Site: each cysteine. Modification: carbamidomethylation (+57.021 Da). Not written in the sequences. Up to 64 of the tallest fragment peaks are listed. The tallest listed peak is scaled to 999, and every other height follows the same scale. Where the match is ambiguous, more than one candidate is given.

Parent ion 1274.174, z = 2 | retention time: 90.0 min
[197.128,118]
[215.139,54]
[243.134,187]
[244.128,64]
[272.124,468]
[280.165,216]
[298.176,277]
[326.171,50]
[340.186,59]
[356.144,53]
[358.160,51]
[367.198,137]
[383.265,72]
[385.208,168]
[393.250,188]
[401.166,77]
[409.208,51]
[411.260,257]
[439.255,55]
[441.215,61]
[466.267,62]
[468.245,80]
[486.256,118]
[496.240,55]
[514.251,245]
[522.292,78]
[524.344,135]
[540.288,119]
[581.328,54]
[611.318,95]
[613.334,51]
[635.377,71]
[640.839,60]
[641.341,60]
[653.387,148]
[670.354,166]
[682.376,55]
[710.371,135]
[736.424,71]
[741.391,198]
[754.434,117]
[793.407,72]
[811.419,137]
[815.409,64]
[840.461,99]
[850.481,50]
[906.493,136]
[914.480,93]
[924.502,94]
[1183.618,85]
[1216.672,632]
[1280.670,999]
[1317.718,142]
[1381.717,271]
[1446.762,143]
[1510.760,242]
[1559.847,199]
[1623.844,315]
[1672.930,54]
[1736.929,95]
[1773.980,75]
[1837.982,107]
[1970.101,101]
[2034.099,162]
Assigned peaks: 367.198 y3 +GYK | 466.267 y4 +V | 613.334 y5 +F | 670.354 y6 +G | 741.391 y7 +A | 840.461 y8 +V | 1183.618 y11 +PM[Oxidation]V | 1280.670 y12 +P | 640.839 y12++ | 1381.717 y13 +T | 1510.760 y14 +E | 1623.844 y15 +I | 1736.929 y16 +I | 1837.982 y17 +T | 2034.099 y19 +PV | 272.124 b3 +DGV | 385.208 b4 +L | 514.251 b5 +E | 710.371 b7 +PV | 811.419 b8 +T | 924.502 b9 +I | 1216.672 y12-CH4SO | 1317.718 y13-CH4SO | 1446.762 y14-CH4SO | 1559.847 y15-CH4SO | 1672.930 y16-CH4SO | 1773.980 y17-CH4SO | 1970.101 y19-CH4SO | 496.240 b5-H2O | 793.407 b8-H2O | 906.493 b9-H2O | 244.128 a3 | 486.256 a5 | 682.376 a7 | 197.128 internal-PV | 215.139 internal-TI | 243.134 internal-LE | 280.165 internal-PVT-H2O | 298.176 internal-PVT | 326.171 internal-EPV | 340.186 internal-LEP | 411.260 internal-PVTI | 439.255 internal-VLEP | 441.215 internal-PPM[Oxidation]V | 524.344 internal-PVTII | 540.288 internal-PPM[Oxidation]VV | 611.318 internal-PPM[Oxidation]VVA | 653.387 internal-PVTIIE | 641.341 y12++ isotope
Top candidate: DGVLEPVTIIETPPM[Oxidation]VVAGFVGYK
Probability correct: 99%
Mods: oxidation on M15
Formula: C118H187N25O35S
Calculated mass: 2546.3342 Da
Share of listed intensity explained: 87%
Residues whose order the peaks leave open: D1-V3, P6-V7, P14-V16, G22-K24

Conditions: Derived from Entamoeba histolytica HM-1:IMSS. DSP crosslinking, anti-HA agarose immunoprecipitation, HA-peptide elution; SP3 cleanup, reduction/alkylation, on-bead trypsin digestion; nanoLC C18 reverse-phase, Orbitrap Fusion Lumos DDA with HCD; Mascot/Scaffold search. The sample: strain: HM-1:IMSS; material: trophozoites; genotype: HA-EhRacM overexpression; treatment: DSP crosslinking; medium: BIS medium; extract: anti-HA co-immunoprecipitation eluate. The sample was digested using trypsin. MS instrument: Orbitrap Fusion Lumos.